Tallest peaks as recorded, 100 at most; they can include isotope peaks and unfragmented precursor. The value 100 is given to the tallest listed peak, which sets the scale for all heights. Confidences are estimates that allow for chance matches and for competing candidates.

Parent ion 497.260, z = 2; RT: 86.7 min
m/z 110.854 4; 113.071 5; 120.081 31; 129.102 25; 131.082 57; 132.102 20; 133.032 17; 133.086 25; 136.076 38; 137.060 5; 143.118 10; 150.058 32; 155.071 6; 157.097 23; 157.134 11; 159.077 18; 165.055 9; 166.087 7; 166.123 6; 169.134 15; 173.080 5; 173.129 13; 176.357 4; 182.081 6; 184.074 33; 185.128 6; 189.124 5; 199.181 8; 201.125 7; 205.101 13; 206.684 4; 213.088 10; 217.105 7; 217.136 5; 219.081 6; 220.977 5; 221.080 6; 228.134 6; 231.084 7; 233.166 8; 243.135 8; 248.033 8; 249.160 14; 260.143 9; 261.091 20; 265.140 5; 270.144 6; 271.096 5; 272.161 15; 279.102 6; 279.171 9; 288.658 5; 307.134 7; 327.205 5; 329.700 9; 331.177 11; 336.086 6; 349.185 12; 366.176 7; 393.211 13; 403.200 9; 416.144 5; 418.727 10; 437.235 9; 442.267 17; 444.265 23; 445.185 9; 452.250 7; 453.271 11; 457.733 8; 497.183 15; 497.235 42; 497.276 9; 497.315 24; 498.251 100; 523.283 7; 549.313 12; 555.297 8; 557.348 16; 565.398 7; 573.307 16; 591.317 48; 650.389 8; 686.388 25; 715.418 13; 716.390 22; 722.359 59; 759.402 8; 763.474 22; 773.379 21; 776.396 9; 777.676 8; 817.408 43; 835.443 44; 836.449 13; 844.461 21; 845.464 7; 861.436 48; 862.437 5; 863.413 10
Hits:
1) SALMKALEM 99%
Modifications: none; Molecular formula: C42H76N10O13S2; Calculated mass: 992.5035 Da; Intensity explained: 28%; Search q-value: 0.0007; Protein: Breast cancer anti-estrogen resistance protein 3 (BCAR3, O75815); Residues: 648-656; Observed mass: 992.505 Da; Order taken from the database: S1-A2, K5-L7
Peak identities:
722.36: y6
131.08: a2
591.32: y5
835.44: y7
150.06: y1
444.27: int ALMK
844.46: b8
261.09: y2-H2O
159.08: b2
442.27: int KALE
573.31: y5-H2O
272.16: b3
715.42: b7
836.45: y7 isotope
403.20: b4
845.46: b8 isotope
279.10: y2

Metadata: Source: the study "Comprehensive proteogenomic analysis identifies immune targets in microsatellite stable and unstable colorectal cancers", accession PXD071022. Organism(s): Homo sapiens. Sample details: material: primary tumor tissue (colon); clinical group: colorectal adenocarcinoma; extract: HLA class I peptides (W6/32 immunoprecipitation). No digest: the peptides were measured without adding a protease. MS instrument: Orbitrap Ascend.